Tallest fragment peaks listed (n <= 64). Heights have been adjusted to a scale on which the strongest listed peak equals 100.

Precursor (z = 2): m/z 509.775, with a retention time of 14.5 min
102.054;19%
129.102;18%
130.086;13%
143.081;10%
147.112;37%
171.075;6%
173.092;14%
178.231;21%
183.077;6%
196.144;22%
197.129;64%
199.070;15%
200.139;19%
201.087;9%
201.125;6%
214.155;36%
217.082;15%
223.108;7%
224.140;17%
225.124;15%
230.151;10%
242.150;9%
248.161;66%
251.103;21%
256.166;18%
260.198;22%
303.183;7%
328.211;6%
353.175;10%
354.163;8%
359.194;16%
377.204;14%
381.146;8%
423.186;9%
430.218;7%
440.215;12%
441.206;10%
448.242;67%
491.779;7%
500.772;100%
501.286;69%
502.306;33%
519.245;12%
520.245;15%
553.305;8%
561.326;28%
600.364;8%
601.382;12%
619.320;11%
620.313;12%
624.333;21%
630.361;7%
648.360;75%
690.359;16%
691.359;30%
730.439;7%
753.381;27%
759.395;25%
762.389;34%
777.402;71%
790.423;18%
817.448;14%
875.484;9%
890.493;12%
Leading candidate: QLESIAETK - 99%
Modified residues: none; Residues whose order the peaks leave open: none
Annotation: 147.112 is y(1) +K; 248.161 is y(2) +T; 377.204 is y(3) +E; 448.242 is y(4) +A; 561.326 is y(5) +I; 648.360 is y(6) +S; 777.402 is y(7) +E; 890.493 is y(8) +L; 242.150 is b(2) +QL; 129.102 is y(1)-18; 130.086 is y(1)-17; 230.151 is y(2)-18; 359.194 is y(3)-18; 759.395 is y(7)-18; 224.140 is b(2)-18; 225.124 is b(2)-17; 354.163 is b(3)-17; 440.215 is b(4)-18; 441.206 is b(4)-17; 553.305 is b(5)-18; 624.333 is b(6)-18; 753.381 is b(7)-18; 214.155 is a(2); 500.772 is prec-18^2; 173.092 is int AE-28; 183.077 is int AE-18; 199.070 is int ES-18; 201.087 is int AE; 201.125 is int SI; 217.082 is int ES; 102.054 is immonium E

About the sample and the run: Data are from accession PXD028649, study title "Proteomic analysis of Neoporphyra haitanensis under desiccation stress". Species: Pyropia haitanensis. The sample: material: thalli; treatment: hydrated (control). Protein digestion was performed with trypsin. Peptides were fragmented with HCD and the spectra were recorded on Orbitrap Fusion Lumos.